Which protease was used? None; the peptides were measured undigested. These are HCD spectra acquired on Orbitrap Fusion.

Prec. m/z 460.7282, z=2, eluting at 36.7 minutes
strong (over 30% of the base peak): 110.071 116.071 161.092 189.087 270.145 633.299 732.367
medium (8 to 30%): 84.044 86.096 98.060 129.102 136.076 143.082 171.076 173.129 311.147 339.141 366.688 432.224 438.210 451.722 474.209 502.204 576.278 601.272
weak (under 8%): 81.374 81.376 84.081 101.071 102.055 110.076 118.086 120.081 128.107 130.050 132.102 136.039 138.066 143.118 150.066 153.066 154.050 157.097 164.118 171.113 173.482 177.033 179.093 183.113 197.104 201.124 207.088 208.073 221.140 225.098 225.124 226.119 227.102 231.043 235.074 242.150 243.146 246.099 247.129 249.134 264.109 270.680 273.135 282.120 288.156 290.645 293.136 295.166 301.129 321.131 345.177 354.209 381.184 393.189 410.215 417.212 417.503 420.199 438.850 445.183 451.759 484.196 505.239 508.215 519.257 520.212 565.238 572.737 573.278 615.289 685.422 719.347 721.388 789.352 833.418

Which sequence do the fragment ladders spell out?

A precursor at m/z 460.7282 with charge 2+ means a neutral mass of 919.442 Da.

y series, read from the C-terminus, beginning at water plus a proton (19.018):
y1 132.102: +113.084 = L/I
y2 295.166: +163.064 = Y
y3 432.224: +137.058 = H
y4 519.257: +87.033 = S
y5 576.278: +57.021 = G
y6 633.299: +57.021 = G
y7 732.367: +99.068 = V
y8 833.418: +101.051 = T
Spacing between the final y ion and MH+: 87.03 = S

Series: b; read from: N-terminus; start: a proton (1.007):
b2 189.087: +188.080 = a gap that could be G + M, or S + T
b3 288.156: +99.069 = V
b4 345.177: +57.021 = G
b 789.352: +444.175 = residues not identified by this step
From: last b ion; to: whole peptide (MH+ - H2O); difference: 113.09 = L/I

The sequence assigned to this spectrum is STVGGSHYL, and its computed mass is 919.440 Da. These steps cannot tell L from I.

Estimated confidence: secure, 99%
Explained peaks: imm(L/I) 86.096 | imm(H) 110.071 | int VG-CO 129.102 | y1 132.102 | imm(Y) 136.076 | int VG 157.097 | a2 161.092 | b2-H2O 171.076 | int TV-CO 173.129 | int TV-H2O 183.113 | b2 189.087 | int SH-CO 197.104 | int TV 201.124 | int SH-H2O 207.088 | int SH 225.098 | int GSH-H2O 264.109 | b3-H2O 270.145 | int HY-CO 273.135 | int GSH 282.120 | b3 288.156 | y2 295.166 | int HY 301.129 | int GGSH 339.141 | b4 345.177 | y7(2+) 366.688 | y8(2+) 417.212 | y3 432.224 | int GSHY 445.183 | parent-H2O(2+) 451.722 | y4 519.257 | y5 576.278 | y6-H2O 615.289 | y6 633.299 | y7 732.367 | b8 789.352 | y8 833.418